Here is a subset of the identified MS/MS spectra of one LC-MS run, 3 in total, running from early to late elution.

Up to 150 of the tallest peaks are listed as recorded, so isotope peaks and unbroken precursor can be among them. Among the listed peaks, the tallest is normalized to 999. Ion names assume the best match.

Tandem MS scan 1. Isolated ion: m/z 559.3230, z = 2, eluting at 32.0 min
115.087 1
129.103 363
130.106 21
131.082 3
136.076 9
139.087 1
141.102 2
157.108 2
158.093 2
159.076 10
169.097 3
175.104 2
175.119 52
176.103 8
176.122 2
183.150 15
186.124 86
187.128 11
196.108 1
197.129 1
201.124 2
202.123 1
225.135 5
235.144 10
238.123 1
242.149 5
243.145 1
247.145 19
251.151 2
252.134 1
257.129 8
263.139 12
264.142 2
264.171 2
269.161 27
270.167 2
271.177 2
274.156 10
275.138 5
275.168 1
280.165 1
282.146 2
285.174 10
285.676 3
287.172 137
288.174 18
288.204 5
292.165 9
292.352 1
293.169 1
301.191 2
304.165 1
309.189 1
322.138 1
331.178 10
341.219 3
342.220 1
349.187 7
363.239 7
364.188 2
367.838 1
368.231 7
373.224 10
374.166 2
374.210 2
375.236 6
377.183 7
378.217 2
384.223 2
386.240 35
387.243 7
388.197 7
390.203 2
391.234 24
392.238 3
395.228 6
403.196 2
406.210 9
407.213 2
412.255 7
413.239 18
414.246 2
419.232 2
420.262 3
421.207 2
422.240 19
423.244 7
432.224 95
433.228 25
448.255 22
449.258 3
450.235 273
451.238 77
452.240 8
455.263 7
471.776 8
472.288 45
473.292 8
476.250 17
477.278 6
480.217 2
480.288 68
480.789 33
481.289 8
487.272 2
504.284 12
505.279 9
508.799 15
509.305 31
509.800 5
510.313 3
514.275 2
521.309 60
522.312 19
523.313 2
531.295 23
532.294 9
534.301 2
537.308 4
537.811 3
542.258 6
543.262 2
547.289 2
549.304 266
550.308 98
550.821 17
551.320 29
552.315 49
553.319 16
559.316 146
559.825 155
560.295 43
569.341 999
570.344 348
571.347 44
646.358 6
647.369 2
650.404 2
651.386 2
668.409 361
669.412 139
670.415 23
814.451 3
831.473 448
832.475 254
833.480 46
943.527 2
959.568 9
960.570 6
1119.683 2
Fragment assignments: a_2 = 131.082, imm. Y = 136.076, y_1-H2O = 157.108, y_1-NH3 = 158.093, b_2 = 159.076, y_1 = 175.119, y_1 iso1 = 176.122, internal-GK = 186.124, internal-GK iso1 = 187.128, internal-VP = 197.129, internal-SL = 201.124, internal-YV-CO = 235.144, internal-YV = 263.139, internal-YV iso1 = 264.142, internal-KY-CO = 264.171, b_3-H2O = 269.161, b_3-H2O iso1 = 270.167, y_2-NH3 = 271.177, internal-PPS = 282.146, y_5²⁺ = 285.174, y_5²⁺ iso1 = 285.676, b_3 = 287.172, b_3 iso1 = 288.174, y_2 = 288.204, internal-KY = 292.165, internal-KY iso1 = 293.169, internal-GKY = 349.187, y_3 = 375.236, internal-KYV = 391.234, internal-KYV iso1 = 392.238, internal-PPSL = 395.228, a_4 = 422.240, a_4 iso1 = 423.244, b_4-H2O = 432.224, b_4-H2O iso1 = 433.228, internal-GKYV = 448.255, internal-GKYV iso1 = 449.258, b_4 = 450.235, b_4 iso1 = 451.238, b_4 iso2 = 452.240, y_4-NH3 = 455.263, y_8-NH3²⁺ = 471.776, y_4 = 472.288, y_4 iso1 = 473.292, y_8²⁺ = 480.288, y_8²⁺ iso1 = 480.789, y_8²⁺ iso2 = 481.289, y_9²⁺ = 508.799, a_5 = 521.309, a_5 iso1 = 522.312, a_5 iso2 = 523.313, b_5-H2O = 531.295, b_5-H2O iso1 = 532.294, b_5 = 549.304, b_5 iso1 = 550.308, y_5-NH3 = 552.315, y_5-NH3 iso1 = 553.319, y_5 = 569.341, y_5 iso1 = 570.344, y_5 iso2 = 571.347, b_6 = 646.358, y_6-H2O = 650.404, y_6-NH3 = 651.386, y_6 = 668.409, y_6 iso1 = 669.412, y_6 iso2 = 670.415, y_7-NH3 = 814.451, y_7 = 831.473, y_7 iso1 = 832.475, y_7 iso2 = 833.480, b_9 = 943.527, y_8 = 959.568, y_8 iso1 = 960.570
Call: TGKYVPPSLR
Match probability: 99%
Modified residues: none
Share of listed intensity explained: 79%
Source protein: Eukaryotic translation initiation factor 3 subunit G (EIF3G, O75821)
Residues whose order the peaks leave open: none

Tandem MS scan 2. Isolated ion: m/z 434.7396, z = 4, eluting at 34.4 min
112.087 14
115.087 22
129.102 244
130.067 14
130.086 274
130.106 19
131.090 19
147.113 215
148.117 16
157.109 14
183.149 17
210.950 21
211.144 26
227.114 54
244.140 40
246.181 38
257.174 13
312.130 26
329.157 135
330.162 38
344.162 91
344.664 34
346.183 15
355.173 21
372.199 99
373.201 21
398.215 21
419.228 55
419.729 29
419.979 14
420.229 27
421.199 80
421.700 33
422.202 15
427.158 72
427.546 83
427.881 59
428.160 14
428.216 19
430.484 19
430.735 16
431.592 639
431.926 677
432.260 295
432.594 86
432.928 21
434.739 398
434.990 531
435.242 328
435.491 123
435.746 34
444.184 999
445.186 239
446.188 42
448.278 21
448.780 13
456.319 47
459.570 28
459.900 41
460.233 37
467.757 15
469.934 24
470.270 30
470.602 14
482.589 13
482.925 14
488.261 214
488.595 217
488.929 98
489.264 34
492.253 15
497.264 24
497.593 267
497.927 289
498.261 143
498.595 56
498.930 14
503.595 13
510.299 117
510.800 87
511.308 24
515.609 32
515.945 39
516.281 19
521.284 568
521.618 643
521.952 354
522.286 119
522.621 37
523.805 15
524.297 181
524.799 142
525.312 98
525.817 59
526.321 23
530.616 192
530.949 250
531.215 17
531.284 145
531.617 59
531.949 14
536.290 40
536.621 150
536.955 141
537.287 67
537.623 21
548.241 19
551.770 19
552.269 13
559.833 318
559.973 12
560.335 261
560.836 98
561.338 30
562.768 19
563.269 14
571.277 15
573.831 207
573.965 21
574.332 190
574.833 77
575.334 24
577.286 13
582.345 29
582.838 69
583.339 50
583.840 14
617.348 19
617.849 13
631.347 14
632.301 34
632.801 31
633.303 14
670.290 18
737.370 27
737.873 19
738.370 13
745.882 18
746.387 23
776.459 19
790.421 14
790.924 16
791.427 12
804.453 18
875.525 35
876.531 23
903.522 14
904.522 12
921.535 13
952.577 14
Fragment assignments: imm. R-NH3 = 112.087, y_1-H2O = 129.102, y_1-NH3 = 130.086, y_1-H2O iso1 = 130.106, y_1-NH3 iso1 = 131.090, y_1 = 147.113, y_1 iso1 = 148.117, y_2 = 246.181, b_3-NH3 = 312.130, b_3 = 329.157, b_3 iso1 = 330.162, b_6²⁺ = 344.162, b_6²⁺ iso1 = 344.664, internal-SRPG = 398.215, b_8²⁺ = 421.199, b_8²⁺ iso1 = 421.700, b_8²⁺ iso2 = 422.202, b_4-NH3 = 427.158, b_11³⁺ = 427.546, b_11³⁺ iso1 = 427.881, b_4-NH3 iso1 = 428.160, b_11³⁺ iso2 = 428.216, parent-NH3⁴⁺ = 430.484, parent-NH3⁴⁺ iso1 = 430.735, y_11³⁺ = 431.592, y_11³⁺ iso1 = 431.926, y_11³⁺ iso2 = 432.260, y_11³⁺ iso3 = 432.594, parent⁴⁺ = 434.739, parent⁴⁺ iso1 = 434.990, parent⁴⁺ iso2 = 435.242, parent⁴⁺ iso3 = 435.491, b_4 = 444.184, b_4 iso1 = 445.186, b_4 iso2 = 446.188, y_7²⁺ = 448.278, y_7²⁺ iso1 = 448.780, y_4 = 456.319, b_12³⁺ = 459.900, b_12³⁺ iso1 = 460.233, y_12³⁺ = 469.934, y_12³⁺ iso1 = 470.270, y_12³⁺ iso2 = 470.602, internal-GPWR = 497.264, b_13³⁺ = 497.593, b_13³⁺ iso1 = 497.927, b_13³⁺ iso2 = 498.261, b_13³⁺ iso3 = 498.595, y_9²⁺ = 525.312, y_9²⁺ iso1 = 525.817, y_9²⁺ iso2 = 526.321, b_14³⁺ = 530.616, b_14³⁺ iso1 = 530.949, b_5 = 531.215, b_14³⁺ iso2 = 531.284, b_14³⁺ iso3 = 531.617, b_10²⁺ = 562.768, b_10²⁺ iso1 = 563.269, b_11-NH3²⁺ = 632.301, b_11-NH3²⁺ iso1 = 632.801, b_11-NH3²⁺ iso2 = 633.303, b_6-NH3 = 670.290, b_13-NH3²⁺ = 737.370, b_13-NH3²⁺ iso1 = 737.873, b_13-NH3²⁺ iso2 = 738.370, b_13²⁺ = 745.882, b_13²⁺ iso1 = 746.387, y_14²⁺ = 790.421, y_14²⁺ iso1 = 790.924, y_14²⁺ iso2 = 791.427, y_8 = 952.577
Call: RGDDSRPGPWRPLVK
Match probability: 99%
Modified residues: none
Share of listed intensity explained: 59%
Source protein: Eukaryotic translation initiation factor 3 subunit A (EIF3A, Q14152)
Residues whose order the peaks leave open: G2-D3, P9-W10

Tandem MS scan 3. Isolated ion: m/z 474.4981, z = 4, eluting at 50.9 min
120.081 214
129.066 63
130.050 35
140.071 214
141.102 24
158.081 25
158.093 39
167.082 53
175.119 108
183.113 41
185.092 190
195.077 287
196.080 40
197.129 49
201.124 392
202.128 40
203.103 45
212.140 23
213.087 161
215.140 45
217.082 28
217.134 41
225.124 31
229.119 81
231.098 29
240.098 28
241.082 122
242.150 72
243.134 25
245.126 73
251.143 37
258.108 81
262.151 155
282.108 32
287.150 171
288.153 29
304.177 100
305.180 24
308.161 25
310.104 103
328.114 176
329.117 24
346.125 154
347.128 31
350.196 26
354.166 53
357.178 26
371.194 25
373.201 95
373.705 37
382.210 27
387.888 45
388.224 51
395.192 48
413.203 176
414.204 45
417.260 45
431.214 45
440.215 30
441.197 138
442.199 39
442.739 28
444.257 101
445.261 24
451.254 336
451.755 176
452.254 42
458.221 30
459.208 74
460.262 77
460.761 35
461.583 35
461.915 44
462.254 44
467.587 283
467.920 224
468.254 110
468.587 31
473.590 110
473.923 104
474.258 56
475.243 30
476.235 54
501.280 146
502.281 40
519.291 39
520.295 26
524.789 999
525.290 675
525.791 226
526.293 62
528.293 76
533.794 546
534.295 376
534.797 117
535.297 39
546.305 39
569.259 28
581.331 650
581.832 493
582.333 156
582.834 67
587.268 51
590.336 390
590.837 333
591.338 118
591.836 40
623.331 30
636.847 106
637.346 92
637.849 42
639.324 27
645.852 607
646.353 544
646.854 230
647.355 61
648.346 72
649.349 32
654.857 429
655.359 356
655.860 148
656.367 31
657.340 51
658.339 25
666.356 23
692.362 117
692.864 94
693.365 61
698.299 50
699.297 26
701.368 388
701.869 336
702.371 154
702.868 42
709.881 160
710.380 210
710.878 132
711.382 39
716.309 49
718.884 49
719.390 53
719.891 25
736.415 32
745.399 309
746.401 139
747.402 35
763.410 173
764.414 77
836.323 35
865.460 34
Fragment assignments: imm. F = 120.081, y_1-NH3 = 158.093, y_1 = 175.119, internal-SI-H2O = 183.113, internal-SI = 201.124, internal-SI iso1 = 202.128, a_2 = 203.103, b_2-H2O = 213.087, internal-EL-CO = 215.140, internal-TD = 217.082, internal-EL-H2O = 225.124, internal-DL = 229.119, b_2 = 231.098, internal-QE-H2O = 240.098, internal-LQ = 242.150, internal-EL = 243.134, y_2-NH3 = 245.126, y_5-H2O²⁺ = 251.143, internal-QE = 258.108, y_2 = 262.151, internal-FR = 304.177, internal-FR iso1 = 305.180, b_3-H2O = 328.114, b_3-H2O iso1 = 329.117, b_3 = 346.125, b_3 iso1 = 347.128, internal-DLQ = 357.178, internal-LQE = 371.194, y_7-H2O²⁺ = 373.201, y_7-H2O²⁺ iso1 = 373.705, y_7²⁺ = 382.210, internal-LFR = 417.260, a_4 = 431.214, b_4-H2O = 441.197, b_4-H2O iso1 = 442.199, y_4-H2O = 444.257, y_4-H2O iso1 = 445.261, y_8-H2O²⁺ = 451.254, y_8-H2O²⁺ iso1 = 451.755, y_8-H2O²⁺ iso2 = 452.254, b_4 = 459.208, y_8²⁺ = 460.262, y_8²⁺ iso1 = 460.761, y_5-H2O = 501.280, y_5-H2O iso1 = 502.281, y_5 = 519.291, y_5 iso1 = 520.295, y_9-H2O²⁺ = 524.789, y_9-H2O²⁺ iso1 = 525.290, y_9-H2O²⁺ iso2 = 525.791, y_9-H2O²⁺ iso3 = 526.293, y_9²⁺ = 533.794, y_9²⁺ iso1 = 534.295, y_9²⁺ iso2 = 534.797, y_9²⁺ iso3 = 535.297, internal-ELFR = 546.305, b_5-H2O = 569.259, y_10-H2O²⁺ = 581.331, y_10-H2O²⁺ iso1 = 581.832, y_10-H2O²⁺ iso2 = 582.333, y_10-H2O²⁺ iso3 = 582.834, b_5 = 587.268, y_10²⁺ = 590.336, y_10²⁺ iso1 = 590.837, y_10²⁺ iso2 = 591.338, y_10²⁺ iso3 = 591.836, y_11-H2O²⁺ = 645.852, y_11-H2O²⁺ iso1 = 646.353, y_11-H2O²⁺ iso2 = 646.854, y_11-H2O²⁺ iso3 = 647.355, y_6-H2O = 648.346, y_6-H2O iso1 = 649.349, y_11²⁺ = 654.857, y_11²⁺ iso1 = 655.359, y_11²⁺ iso2 = 655.860, y_11²⁺ iso3 = 656.367, y_6 = 666.356, b_6-H2O = 698.299, b_6-H2O iso1 = 699.297, y_12-H2O²⁺ = 709.881, y_12-NH3²⁺ = 710.380, y_12-NH3²⁺ iso1 = 710.878, y_12-NH3²⁺ iso2 = 711.382, b_6 = 716.309, y_12²⁺ = 718.884, y_12²⁺ iso1 = 719.390, y_12²⁺ iso2 = 719.891, y_7-H2O = 745.399, y_7-H2O iso1 = 746.401, y_7-H2O iso2 = 747.402, y_7 = 763.410, y_7 iso1 = 764.414
Call: ETDLQELFRPFGSISR
Match probability: 99%
Modified residues: none
Share of listed intensity explained: 73%
Source protein: Eukaryotic translation initiation factor 3 subunit G (EIF3G, O75821)
Residues whose order the peaks leave open: E1-T2, G12-I14

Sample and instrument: Material from Homo sapiens was analysed. The digestion used trypsin. Fragmentation was done with HCD.